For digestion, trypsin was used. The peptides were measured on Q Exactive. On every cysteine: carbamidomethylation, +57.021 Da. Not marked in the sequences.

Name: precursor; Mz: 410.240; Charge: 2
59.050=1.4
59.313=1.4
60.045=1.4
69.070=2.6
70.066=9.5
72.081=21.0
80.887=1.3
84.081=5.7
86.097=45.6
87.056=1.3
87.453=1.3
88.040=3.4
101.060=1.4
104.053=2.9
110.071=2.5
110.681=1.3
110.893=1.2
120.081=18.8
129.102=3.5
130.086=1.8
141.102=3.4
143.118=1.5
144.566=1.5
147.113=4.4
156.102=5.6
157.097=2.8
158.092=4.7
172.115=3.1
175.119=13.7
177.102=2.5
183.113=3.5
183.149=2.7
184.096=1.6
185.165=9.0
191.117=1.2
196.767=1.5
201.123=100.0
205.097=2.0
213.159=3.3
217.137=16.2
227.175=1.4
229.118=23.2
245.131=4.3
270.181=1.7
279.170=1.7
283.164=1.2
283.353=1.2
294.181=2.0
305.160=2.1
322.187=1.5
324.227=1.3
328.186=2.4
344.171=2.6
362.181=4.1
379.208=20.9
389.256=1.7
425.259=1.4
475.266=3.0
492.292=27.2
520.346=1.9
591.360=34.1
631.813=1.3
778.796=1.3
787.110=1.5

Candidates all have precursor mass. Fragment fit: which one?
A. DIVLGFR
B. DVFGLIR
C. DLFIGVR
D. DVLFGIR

It's A: DIVLGFR. Match counts for b and y ions: 7 for A, 1 for B, 3 for C and 3 for D.

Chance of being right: 0.99
Peak identities: Imm-V = 72.081, Imm-L/I = 86.097, a1+ = 88.040, Imm-F = 120.081, y1-NH3+ = 158.092, y1+ = 175.119, internal GF-CO = 177.102, internal IV-CO = 185.165, a2+ = 201.123, internal GF = 205.097, internal IV = 213.159, b2+ = 229.118, internal VLG = 270.181, y2-NH3+ = 305.160, y2+ = 322.187, b3+ = 328.186, y3-NH3+ = 362.181, y3+ = 379.208, y4-NH3+ = 475.266, y4+ = 492.292, y5+ = 591.360